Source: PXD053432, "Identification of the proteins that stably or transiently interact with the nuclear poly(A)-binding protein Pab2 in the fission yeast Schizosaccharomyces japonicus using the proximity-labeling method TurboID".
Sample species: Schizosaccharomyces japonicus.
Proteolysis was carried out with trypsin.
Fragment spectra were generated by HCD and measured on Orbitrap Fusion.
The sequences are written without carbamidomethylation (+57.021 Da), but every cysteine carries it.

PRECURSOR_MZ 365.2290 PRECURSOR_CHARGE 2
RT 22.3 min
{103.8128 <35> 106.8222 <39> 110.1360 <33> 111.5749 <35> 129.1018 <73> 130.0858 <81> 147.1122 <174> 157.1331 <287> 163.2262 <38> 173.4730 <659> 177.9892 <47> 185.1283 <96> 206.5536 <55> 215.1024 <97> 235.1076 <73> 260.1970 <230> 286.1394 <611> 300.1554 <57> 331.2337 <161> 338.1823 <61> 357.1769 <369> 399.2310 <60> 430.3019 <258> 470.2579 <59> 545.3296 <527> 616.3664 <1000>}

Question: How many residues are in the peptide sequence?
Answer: Residues: 7.

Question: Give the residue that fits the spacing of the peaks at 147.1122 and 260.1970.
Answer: The residue matching the gap of 113.0848 is leucine or isoleucine (L/I), residue mass 113.0841.

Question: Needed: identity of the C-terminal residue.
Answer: K, lysine.

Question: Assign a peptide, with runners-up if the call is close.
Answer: LADVAIK 99%

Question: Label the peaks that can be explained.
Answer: y(1)-H2O (129.1018), y(1)-NH3 (130.0858), y(1) (147.1122), a(2) (157.1331), b(2) (185.1283), int(DV) (215.1024), y(2) (260.1970), int(ADV) (286.1394), b(3) (300.1554), y(3) (331.2337), int(ADVA) (357.1769), y(4) (430.3019), b(5) (470.2579), y(5) (545.3296), y(6) (616.3664)

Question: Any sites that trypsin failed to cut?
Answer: Missed sites: 0.